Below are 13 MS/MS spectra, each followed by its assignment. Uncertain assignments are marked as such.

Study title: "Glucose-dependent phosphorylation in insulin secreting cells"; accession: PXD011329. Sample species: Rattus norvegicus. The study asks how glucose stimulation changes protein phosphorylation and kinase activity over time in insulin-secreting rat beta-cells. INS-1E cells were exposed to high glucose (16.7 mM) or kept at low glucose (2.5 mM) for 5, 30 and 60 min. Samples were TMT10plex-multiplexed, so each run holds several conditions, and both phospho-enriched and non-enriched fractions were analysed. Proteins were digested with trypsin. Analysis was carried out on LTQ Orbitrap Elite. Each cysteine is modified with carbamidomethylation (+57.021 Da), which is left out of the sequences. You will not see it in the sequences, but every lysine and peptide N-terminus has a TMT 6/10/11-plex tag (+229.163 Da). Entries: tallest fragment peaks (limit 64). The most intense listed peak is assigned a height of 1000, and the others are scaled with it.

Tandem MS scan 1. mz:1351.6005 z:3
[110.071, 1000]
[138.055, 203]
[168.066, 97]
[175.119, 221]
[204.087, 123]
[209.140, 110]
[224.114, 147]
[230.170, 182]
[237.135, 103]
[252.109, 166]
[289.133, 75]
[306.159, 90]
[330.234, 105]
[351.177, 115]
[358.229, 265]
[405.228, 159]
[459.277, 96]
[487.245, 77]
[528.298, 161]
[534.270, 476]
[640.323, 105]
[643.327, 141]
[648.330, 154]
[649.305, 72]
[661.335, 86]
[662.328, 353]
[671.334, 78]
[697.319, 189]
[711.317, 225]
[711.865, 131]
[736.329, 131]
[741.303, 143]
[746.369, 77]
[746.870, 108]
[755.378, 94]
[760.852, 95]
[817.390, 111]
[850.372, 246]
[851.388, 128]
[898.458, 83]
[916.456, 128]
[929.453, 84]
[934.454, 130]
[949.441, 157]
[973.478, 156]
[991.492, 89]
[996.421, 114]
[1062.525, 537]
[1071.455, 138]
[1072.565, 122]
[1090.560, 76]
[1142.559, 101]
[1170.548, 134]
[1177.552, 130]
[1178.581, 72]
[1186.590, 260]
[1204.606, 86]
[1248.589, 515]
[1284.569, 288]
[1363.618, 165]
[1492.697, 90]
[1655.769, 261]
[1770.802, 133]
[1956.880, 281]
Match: QTS[Phospho]DSSVGVNHVSSTTSLGEDYEDADLVNSDEVMR
Confidence in the match: 0.70
Other candidates: QTSDS[Phospho]SVGVNHVSSTTSLGEDYEDADLVNSDEVMR (prob. 0.20); QTSDSS[Phospho]VGVNHVSSTTSLGEDYEDADLVNSDEVMR (prob. 0.05)
The fragments leave the site open.
Protein match: Atlastin GTPase 2 (Atl2, A0ABK0L7Q4)
Observed mass: 4051.780 Da
Annotation for the leading candidate:
110.07 H immonium
1062.53 y9
1248.59 y11
534.27 y4
662.33 b11-H3PO4(2+)
1284.57 b10
358.23 b1
1186.59 b10-H3PO4
850.37 y7
711.32 b11(2+)
175.12 y1
230.17 cleaved tag
252.11 int NH
1363.62 y12
528.30 b3-H3PO4
405.23 y3
949.44 y8
973.48 b8-H3PO4
224.11 int NH-CO
741.30 b4
643.33 b4-H3PO4
1071.46 b8
711.87 b12-H3PO4(2+)
736.33 y6
1177.55 y10
916.46 b7-H3PO4
351.18 int VNH
996.42 b7-H2O
817.39 b6-H3PO4
209.14 int HV-CO
330.23 a1
237.14 int HV
459.28 b2
760.85 b12(2+)
755.38 b13-H3PO4(2+)
306.16 y2
289.13 y2-NH3

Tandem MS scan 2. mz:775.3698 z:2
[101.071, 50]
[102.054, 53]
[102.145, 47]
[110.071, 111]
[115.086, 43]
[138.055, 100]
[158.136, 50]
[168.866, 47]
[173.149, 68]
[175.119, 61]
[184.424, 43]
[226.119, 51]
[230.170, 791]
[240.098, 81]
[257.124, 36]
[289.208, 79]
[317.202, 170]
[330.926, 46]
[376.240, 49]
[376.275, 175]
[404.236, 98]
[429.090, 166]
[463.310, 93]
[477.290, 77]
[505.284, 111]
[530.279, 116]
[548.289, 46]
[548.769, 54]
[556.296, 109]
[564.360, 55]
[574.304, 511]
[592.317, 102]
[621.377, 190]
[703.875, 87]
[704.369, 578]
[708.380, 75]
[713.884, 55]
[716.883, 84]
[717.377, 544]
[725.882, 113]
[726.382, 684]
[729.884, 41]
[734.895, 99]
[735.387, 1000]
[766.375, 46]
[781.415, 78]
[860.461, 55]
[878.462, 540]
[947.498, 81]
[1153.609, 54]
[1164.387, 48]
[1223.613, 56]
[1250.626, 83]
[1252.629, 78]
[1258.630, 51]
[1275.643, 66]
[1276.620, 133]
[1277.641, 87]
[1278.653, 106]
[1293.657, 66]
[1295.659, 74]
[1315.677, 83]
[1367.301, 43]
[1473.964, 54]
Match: SSTS[Phospho]PCGTSK
Confidence in the match: 0.99
PTMs: phosphorylation on S4
Bond coverage: 9 of 9
Protein match: Nuclear receptor co-repressor 1 (Ncor1, A0ABK0M011)
Observed mass: 1548.725 Da
Residues the ladder does not order: none
Annotation:
230.17 cleaved tag
726.38 prec-H3PO4(2+)
878.46 y6
574.30 b4-H3PO4
621.38 y4
376.28 y1
317.20 b1
505.28 b3
404.24 b2
463.31 y2
947.50 y7-H3PO4
289.21 a1
781.42 y5
477.29 a3
564.36 y3
860.46 y6-H2O
376.24 a2
766.38 prec-H2O(2+)

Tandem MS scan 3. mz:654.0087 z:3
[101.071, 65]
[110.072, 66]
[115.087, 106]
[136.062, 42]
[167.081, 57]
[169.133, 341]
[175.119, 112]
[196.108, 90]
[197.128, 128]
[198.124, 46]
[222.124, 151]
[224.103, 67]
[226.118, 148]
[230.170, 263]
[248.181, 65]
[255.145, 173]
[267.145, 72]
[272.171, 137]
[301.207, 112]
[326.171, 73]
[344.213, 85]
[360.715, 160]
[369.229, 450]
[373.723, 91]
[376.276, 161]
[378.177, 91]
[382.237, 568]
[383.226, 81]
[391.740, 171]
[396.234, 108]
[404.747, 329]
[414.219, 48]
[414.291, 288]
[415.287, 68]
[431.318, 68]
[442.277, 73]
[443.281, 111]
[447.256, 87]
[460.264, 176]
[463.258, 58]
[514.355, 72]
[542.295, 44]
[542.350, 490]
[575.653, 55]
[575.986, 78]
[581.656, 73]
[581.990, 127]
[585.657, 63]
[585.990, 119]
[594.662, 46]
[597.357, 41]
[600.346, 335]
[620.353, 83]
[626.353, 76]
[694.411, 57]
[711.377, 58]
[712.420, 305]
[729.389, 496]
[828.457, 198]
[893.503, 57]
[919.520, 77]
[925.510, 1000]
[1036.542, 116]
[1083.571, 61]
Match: ALQTS[Phospho]PQPVEGTGLPR
Confidence in the match: 0.85
Other candidates: ALQT[Phospho]SPQPVEGTGLPR (prob. 0.15)
The fragments leave the site open.
PTMs: phosphorylation on S5
Bond coverage: 10 of 15
Observed mass: 1959.004 Da
Residues the ladder does not order: T4-Q7, G11-T12, G13-L14
Annotation for the leading candidate:
925.51 y9
729.39 y7
542.35 b3
169.13 int PV-CO
600.35 y6
712.42 b5-H3PO4
414.29 b2
230.17 cleaved tag
828.46 y8
255.15 y2-NH3
226.12 int PQ
272.17 y2
197.13 int PV
1036.54 y10-NH3
175.12 y1
301.21 b1
326.17 int PVE
442.28 y4
514.36 a3
101.07 Q immonium
711.38 y7-H2O
463.26 y9(2+)
198.12 int PQ-CO

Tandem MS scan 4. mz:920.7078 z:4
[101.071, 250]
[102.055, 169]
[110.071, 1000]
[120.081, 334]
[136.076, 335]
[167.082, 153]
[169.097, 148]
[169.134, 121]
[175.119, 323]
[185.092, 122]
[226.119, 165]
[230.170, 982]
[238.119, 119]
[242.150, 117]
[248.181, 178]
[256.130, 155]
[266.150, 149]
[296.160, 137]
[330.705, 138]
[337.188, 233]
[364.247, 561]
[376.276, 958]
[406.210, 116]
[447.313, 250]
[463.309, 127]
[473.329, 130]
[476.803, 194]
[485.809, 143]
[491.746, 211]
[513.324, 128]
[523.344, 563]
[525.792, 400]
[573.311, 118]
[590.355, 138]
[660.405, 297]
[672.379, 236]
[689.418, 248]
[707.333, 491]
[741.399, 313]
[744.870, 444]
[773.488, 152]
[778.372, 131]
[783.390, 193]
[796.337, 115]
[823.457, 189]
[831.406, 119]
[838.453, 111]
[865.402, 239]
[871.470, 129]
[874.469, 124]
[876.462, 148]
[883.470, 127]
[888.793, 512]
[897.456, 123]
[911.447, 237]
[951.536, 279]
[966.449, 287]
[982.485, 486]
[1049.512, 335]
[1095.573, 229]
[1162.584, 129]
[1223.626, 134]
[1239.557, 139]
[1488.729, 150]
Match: DEVVS[Phospho]PLPSALQGSSGSLSAPPAASVTSAPSSSSSR
Confidence in the match: 0.90
PTMs: phosphorylation on S5
Bond coverage: 9 of 35
Protein match: RNA methyltransferase (Mepce, G3V656)
Observed mass: 3678.802 Da
Residues the ladder does not order: D1-V3, S5-L7, P8-A20, P21-V26, P30-S35
Annotation:
230.17 cleaved tag
707.33 y7
744.87 y16(2+)
1049.51 b7
175.12 y1
741.40 b5-H3PO4
966.45 y10
951.54 b7-H3PO4
101.07 Q immonium
865.40 y9
672.38 b4
337.19 int APPA
102.06 E immonium
256.13 int PSA
1488.73 y16
266.15 int APP
778.37 y8
238.12 int PSA-H2O
573.31 b3
838.45 b6-H3PO4

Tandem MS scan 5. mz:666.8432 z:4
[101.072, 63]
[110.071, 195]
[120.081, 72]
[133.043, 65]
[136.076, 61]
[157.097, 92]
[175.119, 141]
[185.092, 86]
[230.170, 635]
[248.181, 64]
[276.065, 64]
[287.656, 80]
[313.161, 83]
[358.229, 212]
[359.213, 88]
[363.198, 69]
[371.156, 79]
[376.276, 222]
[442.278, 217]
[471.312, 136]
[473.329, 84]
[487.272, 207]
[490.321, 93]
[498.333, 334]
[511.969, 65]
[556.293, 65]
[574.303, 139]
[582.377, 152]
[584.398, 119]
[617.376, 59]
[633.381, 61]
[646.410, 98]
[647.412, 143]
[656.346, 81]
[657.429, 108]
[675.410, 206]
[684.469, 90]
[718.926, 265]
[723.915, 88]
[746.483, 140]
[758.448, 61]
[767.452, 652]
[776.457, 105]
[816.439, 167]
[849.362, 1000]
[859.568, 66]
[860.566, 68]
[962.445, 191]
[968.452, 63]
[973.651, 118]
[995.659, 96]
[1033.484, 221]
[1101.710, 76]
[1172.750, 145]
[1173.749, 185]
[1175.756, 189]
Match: EQSCDLAPSGEVS[Phospho]PVKPLGR
Confidence in the match: 0.99
PTMs: phosphorylation on S13
Bond coverage: 9 of 19
Observed mass: 2663.344 Da
Residues the ladder does not order: C4-D5, P8-S13, P14-K16, P17-G19
Annotation:
849.36 b5
767.45 y13-H3PO4(2+)
230.17 cleaved tag
498.33 y7(2+)
718.93 y12-H3PO4(2+)
1033.48 b7
442.28 y4
487.27 b2
675.41 y11-H3PO4(2+)
962.45 b6
816.44 y13(2+)
582.38 y9-H3PO4(2+)
175.12 y1
574.30 b3
995.66 y7
157.10 int PS-CO
359.21 b1
185.09 int PS
371.16 int PSGE
556.29 b3-H2O
133.04 C(cam) immonium
276.07 int CD
101.07 Q immonium

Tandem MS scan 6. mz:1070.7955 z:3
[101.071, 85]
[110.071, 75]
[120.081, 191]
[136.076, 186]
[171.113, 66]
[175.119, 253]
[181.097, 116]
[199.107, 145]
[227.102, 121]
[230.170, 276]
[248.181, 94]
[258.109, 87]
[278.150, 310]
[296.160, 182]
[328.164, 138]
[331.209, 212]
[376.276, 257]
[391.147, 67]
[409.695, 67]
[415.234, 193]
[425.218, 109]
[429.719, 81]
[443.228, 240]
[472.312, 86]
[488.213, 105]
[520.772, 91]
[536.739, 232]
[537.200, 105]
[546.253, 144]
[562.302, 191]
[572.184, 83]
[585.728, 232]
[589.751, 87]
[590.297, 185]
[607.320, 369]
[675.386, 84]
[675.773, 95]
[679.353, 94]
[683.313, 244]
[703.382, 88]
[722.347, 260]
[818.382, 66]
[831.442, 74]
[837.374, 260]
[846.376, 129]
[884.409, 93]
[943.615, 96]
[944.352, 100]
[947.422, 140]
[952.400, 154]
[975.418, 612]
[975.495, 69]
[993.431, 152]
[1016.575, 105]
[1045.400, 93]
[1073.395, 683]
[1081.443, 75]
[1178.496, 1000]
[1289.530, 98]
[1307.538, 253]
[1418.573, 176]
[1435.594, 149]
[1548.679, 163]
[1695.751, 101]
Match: SCS[Phospho]HYEPPTFFLQEPEDDDFEGVR
Confidence in the match: 0.60
Other candidates: S[Phospho]CSHYEPPTFFLQEPEDDDFEGVR (prob. 0.40)
The fragments leave the site open.
Protein match: Family with sequence similarity 163, member B (Fam163b, D3Z988)
Observed mass: 3209.365 Da
Annotation for the leading candidate:
1178.50 y10
1073.40 b6
975.42 b6-H3PO4
607.32 y5
278.15 int PPT-H2O
230.17 cleaved tag
837.37 y7
722.35 y6
175.12 y1
1307.54 y11
683.31 b4-H3PO4
443.23 y4-NH3
585.73 b7(2+)
536.74 b7-H3PO4(2+)
331.21 y3
120.08 F immonium
136.08 Y immonium
590.30 y5-NH3
296.16 int PPT
1418.57 y12-NH3
1548.68 y13
952.40 y8
1435.59 y12
199.11 int PT
546.25 b3-H3PO4
846.38 b5-H3PO4
227.10 int EP
181.10 int PT-H2O
537.20 b6(2+)
488.21 b6-H3PO4(2+)
1695.75 y14
944.35 b5
1289.53 y11-H2O
675.77 b9-H2O(2+)
1045.40 a6
703.38 int PPTFFL
589.75 y10(2+)
258.11 int QE
101.07 Q immonium
572.18 int PEDDD
110.07 H immonium
1081.44 y9
391.15 b4(2+)
171.11 int PT-CO

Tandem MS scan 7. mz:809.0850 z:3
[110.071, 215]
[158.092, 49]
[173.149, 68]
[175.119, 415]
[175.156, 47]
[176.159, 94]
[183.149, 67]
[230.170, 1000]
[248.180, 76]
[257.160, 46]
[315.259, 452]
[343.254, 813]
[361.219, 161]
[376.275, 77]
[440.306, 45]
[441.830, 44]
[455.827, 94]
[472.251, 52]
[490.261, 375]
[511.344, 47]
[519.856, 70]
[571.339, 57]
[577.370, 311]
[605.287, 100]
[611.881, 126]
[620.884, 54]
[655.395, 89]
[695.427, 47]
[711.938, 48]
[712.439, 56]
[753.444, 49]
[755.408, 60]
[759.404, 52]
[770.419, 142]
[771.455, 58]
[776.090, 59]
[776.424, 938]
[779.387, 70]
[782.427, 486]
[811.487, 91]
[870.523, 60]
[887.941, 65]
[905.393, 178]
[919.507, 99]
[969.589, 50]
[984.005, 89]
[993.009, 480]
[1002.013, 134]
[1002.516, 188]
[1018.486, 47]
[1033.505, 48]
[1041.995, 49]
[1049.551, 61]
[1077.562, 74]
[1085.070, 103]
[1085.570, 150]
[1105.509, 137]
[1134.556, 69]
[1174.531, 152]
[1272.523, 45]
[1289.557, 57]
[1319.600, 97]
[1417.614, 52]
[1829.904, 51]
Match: LPIKQDS[Phospho]SIGNEDESVR
Confidence in the match: 0.98
PTMs: phosphorylation on S7
Bond coverage: 12 of 16
Protein match: Gem-associated protein 5 (Gemin5, D3ZGD0)
Observed mass: 2424.233 Da
Residues the ladder does not order: I3-K4, G10-E12, S15-V16
Annotation:
230.17 cleaved tag
776.42 prec-H3PO4(3+)
343.25 b1
993.01 y16-H3PO4(2+)
315.26 a1
175.12 y1
490.26 y4
577.37 b6(2+)
905.39 y8
361.22 y3
1174.53 y11-H3PO4
1105.51 y10
611.88 b7-H3PO4(2+)
605.29 y5
919.51 b13-H3PO4(2+)
455.83 b4(2+)
811.49 int PIKQD
655.40 b8-H3PO4(2+)
519.86 b5(2+)
887.94 y14-H3PO4(2+)
1289.56 y12-H3PO4
712.44 b9-H3PO4(2+) isotope
472.25 y4-H2O
1417.61 y13-H3PO4
1042.00 y16(2+)
158.09 y1-NH3
711.94 b9-H3PO4(2+)
511.34 b5-NH3(2+)
1018.49 y9
257.16 y2-NH3
440.31 b2

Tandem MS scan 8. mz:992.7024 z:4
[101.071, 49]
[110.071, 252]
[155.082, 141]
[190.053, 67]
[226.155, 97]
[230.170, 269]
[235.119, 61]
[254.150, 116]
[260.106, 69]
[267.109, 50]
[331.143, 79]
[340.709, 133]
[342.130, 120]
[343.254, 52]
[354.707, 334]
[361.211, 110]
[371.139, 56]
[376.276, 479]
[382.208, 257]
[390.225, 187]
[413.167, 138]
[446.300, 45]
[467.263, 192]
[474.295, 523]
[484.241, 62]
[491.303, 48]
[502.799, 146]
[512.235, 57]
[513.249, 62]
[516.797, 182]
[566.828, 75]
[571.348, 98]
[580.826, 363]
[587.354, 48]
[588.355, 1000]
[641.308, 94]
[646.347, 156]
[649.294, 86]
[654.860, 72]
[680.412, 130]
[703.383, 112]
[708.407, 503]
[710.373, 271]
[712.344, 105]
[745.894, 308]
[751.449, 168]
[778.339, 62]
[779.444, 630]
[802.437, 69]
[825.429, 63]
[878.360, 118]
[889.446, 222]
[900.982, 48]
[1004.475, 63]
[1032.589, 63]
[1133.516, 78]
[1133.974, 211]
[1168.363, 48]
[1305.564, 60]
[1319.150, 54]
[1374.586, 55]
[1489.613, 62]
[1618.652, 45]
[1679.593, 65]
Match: MLPHAPGVQMQAIPEDAVHEDS[Phospho]GDEDGEDPDK
Confidence in the match: 0.99
PTMs: phosphorylation on S22
Bond coverage: 20 of 31
Observed mass: 3966.780 Da
Residues the ladder does not order: P6-G7, P14-S22, G23-D24, G27-E28
Annotation:
588.36 y3
779.44 b5
474.30 b2
708.41 b4
376.28 y1
580.83 b9(2+)
354.71 b4(2+)
745.89 b12(2+)
710.37 b11(2+)
230.17 cleaved tag
382.21 int PGVQ
110.07 H immonium
889.45 y6
1133.97 y19-H3PO4(2+)
467.26 b7(2+)
390.23 b5(2+)
516.80 b8(2+)
751.45 a5
646.35 b10(2+)
155.08 int PG
413.17 int PEDA
680.41 a4
342.13 int PED
878.36 y14-H3PO4(2+)
254.15 int PGV
703.38 y4
361.21 b1
571.35 b3
641.31 int PGVQMQ
649.29 int PEDAVH
331.14 int MQA
1133.52 y8
260.11 int QM
802.44 b13(2+)
1004.48 y7
1032.59 b8
513.25 int PGVQM
1489.61 y12-H3PO4
235.12 int PH
1305.56 y10
512.24 int PEDAV
1374.59 y11-H3PO4
267.11 int HE
101.07 Q immonium
491.30 y2
1618.65 y13-H3PO4
446.30 a2

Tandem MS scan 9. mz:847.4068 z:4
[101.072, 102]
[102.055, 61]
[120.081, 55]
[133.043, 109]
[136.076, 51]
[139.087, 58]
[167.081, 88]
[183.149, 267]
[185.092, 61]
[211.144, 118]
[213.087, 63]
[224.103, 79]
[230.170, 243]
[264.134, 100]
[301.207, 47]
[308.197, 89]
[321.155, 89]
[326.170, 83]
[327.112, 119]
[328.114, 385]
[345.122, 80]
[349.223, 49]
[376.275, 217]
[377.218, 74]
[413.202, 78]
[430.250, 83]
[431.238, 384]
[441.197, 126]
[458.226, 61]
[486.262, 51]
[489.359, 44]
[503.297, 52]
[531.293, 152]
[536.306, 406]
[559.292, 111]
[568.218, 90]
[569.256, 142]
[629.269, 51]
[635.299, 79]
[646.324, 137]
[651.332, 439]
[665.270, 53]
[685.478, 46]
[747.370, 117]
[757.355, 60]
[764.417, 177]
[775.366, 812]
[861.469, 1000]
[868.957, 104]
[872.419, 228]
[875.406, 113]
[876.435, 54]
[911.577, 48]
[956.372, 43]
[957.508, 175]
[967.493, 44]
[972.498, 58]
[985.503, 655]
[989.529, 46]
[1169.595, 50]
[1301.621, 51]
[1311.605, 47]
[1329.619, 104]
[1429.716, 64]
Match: AEESEPLPSCPGS[Phospho]PPLPDDLQPLDCK
Confidence in the match: 0.98
PTMs: phosphorylation on S13
Bond coverage: 17 of 25
Protein match: STAGA complex 65 subunit gamma (Supt7l, A6HA51)
Observed mass: 3385.598 Da
Residues the ladder does not order: P8-S9, P11-S13, P14-L16, P17-L20
Annotation:
861.47 y5
775.37 b5
985.50 b7
651.33 y3
536.31 y2
328.11 int PDD
431.24 y5(2+)
183.15 int PL-CO
230.17 cleaved tag
872.42 b6
376.28 y1
764.42 y4
957.51 a7
531.29 a3
569.26 int PDDLQ
646.32 b4
441.20 int LPDD
327.11 int PSC-H2O
211.14 int PL
747.37 a5
559.29 b3
133.04 C(cam) immonium
1329.62 b10
868.96 y13(2+)
101.07 Q immonium
308.20 int PLP
167.08 int PS-H2O
326.17 y3(2+)
430.25 b2
345.12 int PSC
635.30 int PPLPDD
1429.72 y10
213.09 int PD
102.06 E immonium
185.09 int PS
757.36 b5-H2O
972.50 y6-NH3
486.26 y6-H2O(2+)
629.27 int PGS[Phospho]PPL
1301.62 a10
1169.60 b9
1311.61 b10-H2O
301.21 b1
989.53 y6
967.49 b7-H2O

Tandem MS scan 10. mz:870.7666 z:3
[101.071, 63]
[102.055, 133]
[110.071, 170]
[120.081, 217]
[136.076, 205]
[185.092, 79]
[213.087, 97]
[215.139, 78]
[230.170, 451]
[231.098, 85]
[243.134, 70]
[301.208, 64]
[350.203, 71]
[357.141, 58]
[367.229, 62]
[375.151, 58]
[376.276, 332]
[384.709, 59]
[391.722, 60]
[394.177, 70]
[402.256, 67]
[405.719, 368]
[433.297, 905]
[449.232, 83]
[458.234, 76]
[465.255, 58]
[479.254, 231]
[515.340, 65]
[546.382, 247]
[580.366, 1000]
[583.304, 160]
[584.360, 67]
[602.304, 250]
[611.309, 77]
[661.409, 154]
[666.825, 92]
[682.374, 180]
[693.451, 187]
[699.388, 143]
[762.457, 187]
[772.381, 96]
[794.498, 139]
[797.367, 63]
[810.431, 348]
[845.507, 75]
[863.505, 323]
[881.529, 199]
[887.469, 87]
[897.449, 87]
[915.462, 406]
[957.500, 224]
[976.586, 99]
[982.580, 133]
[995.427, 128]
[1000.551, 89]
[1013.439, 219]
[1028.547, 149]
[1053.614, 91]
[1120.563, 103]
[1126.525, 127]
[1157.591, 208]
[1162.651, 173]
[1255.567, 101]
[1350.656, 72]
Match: ATLS[Phospho]DSEIETNSATSTIFGK
Confidence in the match: 0.99
PTMs: phosphorylation on S4
Bond coverage: 15 of 19
Protein match: MAP kinase-activating death domain protein (Madd, O08873)
Observed mass: 2609.278 Da
Residues the ladder does not order: S4-D5, S6-E7, T10-S12
Annotation:
580.37 y3
433.30 y2
230.17 cleaved tag
915.46 b7-H3PO4
376.28 y1
1013.44 b7
120.08 F immonium
1157.59 b9-H3PO4
881.53 y6
693.45 y4
1028.55 b8-H3PO4
699.39 b5-H3PO4
794.50 y5
102.06 E immonium
982.58 y7
995.43 b7-H2O
1126.53 b8
1255.57 b9
213.09 int ET-H2O
1053.61 y8
231.10 int ET
215.14 int TL
243.13 int EI
584.36 b4-H3PO4
402.26 b2
515.34 b3
301.21 b1
797.37 b5

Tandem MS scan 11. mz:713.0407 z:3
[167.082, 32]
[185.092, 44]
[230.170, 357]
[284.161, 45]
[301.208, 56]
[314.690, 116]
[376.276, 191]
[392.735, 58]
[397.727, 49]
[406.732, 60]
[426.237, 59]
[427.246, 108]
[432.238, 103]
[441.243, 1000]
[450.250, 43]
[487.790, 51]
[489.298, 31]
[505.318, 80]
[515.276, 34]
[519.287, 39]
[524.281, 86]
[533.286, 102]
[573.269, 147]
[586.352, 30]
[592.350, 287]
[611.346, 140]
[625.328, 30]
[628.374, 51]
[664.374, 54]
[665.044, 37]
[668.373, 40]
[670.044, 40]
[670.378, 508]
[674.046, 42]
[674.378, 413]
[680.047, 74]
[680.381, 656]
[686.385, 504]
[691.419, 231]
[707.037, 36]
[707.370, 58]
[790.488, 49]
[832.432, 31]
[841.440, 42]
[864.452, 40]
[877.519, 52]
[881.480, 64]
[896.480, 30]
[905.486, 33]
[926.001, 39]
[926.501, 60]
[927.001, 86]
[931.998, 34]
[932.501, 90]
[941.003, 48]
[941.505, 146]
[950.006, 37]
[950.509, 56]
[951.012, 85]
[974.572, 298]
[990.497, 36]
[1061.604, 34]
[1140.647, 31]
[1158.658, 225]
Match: AGGGRPSS[Phospho]PSPSVVSEK
Confidence in the match: 0.80
Other candidates: AGGGRPS[Phospho]SPSPSVVSEK (prob. 0.20)
The fragments leave the site open.
Protein match: Calcium-dependent secretion activator 1 (Cadps, Q62717)
Observed mass: 2136.100 Da
Annotation for the leading candidate:
441.24 b8-H3PO4(2+)
680.38 prec-H3PO4(3+)
230.17 cleaved tag
974.57 y7
592.35 y3
691.42 y4
1158.66 y9
376.28 y1
573.27 b10-H2O(2+)
611.35 b5-NH3
314.69 b5(2+)
533.29 b10-H3PO4(2+)
505.32 y2
881.48 b8-H3PO4
406.73 b7(2+)
707.37 prec-NH3(3+)
301.21 b1
877.52 y6
487.79 y7(2+)
628.37 b5
397.73 b7-H2O(2+)
790.49 y5
284.16 int PSV
185.09 int PS
707.04 prec-H2O(3+)
1061.60 y8
167.08 int PS-H2O
1140.65 y9-H2O
832.43 b16-H3PO4(2+)
625.33 b12-H3PO4(2+)

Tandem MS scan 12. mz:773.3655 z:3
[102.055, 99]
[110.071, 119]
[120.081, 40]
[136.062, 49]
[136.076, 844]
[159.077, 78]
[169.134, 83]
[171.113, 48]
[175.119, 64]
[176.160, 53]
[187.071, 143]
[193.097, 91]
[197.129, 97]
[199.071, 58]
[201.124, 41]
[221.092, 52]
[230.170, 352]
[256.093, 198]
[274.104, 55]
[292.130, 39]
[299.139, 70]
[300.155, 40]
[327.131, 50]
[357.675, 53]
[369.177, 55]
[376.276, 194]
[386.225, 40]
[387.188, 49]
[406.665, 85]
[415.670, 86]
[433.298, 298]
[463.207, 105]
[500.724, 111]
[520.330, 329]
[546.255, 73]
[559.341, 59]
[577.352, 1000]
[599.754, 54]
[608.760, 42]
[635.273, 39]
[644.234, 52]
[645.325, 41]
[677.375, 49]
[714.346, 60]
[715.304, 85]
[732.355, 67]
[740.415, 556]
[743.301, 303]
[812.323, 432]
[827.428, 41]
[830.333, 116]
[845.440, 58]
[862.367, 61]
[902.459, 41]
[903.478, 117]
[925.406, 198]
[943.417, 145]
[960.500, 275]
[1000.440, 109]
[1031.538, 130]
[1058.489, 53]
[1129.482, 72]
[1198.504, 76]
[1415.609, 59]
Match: SS[Phospho]CVSLGESAAGYYGSGK
Confidence in the match: 0.75
Other candidates: S[Phospho]SCVSLGESAAGYYGSGK (prob. 0.25)
The fragments leave the site open.
Protein match: cGMP-inhibited 3',5'-cyclic phosphodiesterase 3B (Pde3b, Q63085)
Observed mass: 2317.075 Da
Annotation for the leading candidate:
577.35 y4
136.08 Y immonium
740.42 y5
812.32 b5-H2O
230.17 cleaved tag
520.33 y3
743.30 b4
433.30 y2
960.50 y7
256.09 int GES-H2O
925.41 b6-H2O
376.28 y1
943.42 b6
187.07 int GE
1031.54 y8
903.48 y6
830.33 b5
1000.44 b7
102.06 E immonium
193.10 int GY-CO
715.30 a4
159.08 int SA
1198.50 b9-H2O
546.26 b3-H3PO4
1129.48 b8
732.36 b5-H3PO4
1415.61 b12
559.34 y4-H2O
845.44 b6-H3PO4
274.10 int GES
221.09 int GY
644.23 b3
387.19 int SLGE
171.11 int LG
645.33 b4-H3PO4
201.12 int SL
902.46 b7-H3PO4
386.23 b2-H3PO4
300.16 int LGE
292.13 int AGY

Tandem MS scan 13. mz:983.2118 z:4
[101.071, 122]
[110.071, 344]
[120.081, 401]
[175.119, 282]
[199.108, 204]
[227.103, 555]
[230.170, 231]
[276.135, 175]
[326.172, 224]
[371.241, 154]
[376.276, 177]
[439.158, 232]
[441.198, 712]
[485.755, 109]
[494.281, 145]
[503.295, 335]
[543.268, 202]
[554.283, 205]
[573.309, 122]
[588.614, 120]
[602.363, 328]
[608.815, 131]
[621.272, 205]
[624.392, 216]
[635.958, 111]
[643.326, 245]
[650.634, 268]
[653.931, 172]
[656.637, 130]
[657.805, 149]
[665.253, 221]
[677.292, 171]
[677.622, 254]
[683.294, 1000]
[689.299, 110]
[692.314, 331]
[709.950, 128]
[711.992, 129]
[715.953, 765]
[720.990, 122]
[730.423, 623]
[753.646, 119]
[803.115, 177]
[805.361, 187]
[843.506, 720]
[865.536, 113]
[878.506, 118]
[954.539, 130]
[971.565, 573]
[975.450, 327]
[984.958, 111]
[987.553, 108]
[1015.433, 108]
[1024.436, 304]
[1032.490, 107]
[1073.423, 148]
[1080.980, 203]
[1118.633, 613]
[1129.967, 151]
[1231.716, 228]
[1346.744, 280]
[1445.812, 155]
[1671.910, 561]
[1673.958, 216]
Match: KTS[Phospho]DDGGDS[Phospho]PEHDADIPEVDLFQLQVNTLR
Confidence in the match: 0.65
Other candidates: KT[Phospho]SDDGGDS[Phospho]PEHDADIPEVDLFQLQVNTLR (prob. 0.35)
The fragments leave the site open.
Protein match: Histone deacetylase complex subunit SAP30L (Sap30l, D3ZJK3)
Observed mass: 3928.818 Da
Annotation for the leading candidate:
715.95 b15(3+)
843.51 y7
441.20 int PEVD
730.42 y6
1118.63 y9
971.57 y8
1671.91 y14
227.10 int PE
120.08 F immonium
110.07 H immonium
503.30 y4
692.31 b9-H3PO4(2+)
602.36 y5
1024.44 b15-H3PO4(2+)
175.12 y1
1346.74 y11
439.16 int HDAD
230.17 cleaved tag
1231.72 y10
326.17 int DIP
665.25 int PEHDAD
554.28 int PEVDL
199.11 int PE-CO
1080.98 b16-H3PO4(2+)
543.27 b5(2+)
805.36 b11-H3PO4(2+)
276.14 int FQ
653.93 b13(3+)
1445.81 y12
371.24 y3-H2O
1129.97 b16(2+)
657.81 b8(2+)
1073.42 b15(2+)
494.28 b5-H3PO4(2+)
608.82 b8-H3PO4(2+)
954.54 y8-NH3
101.07 Q immonium
753.65 b16(3+)
485.76 b4(2+)
987.55 b5-H3PO4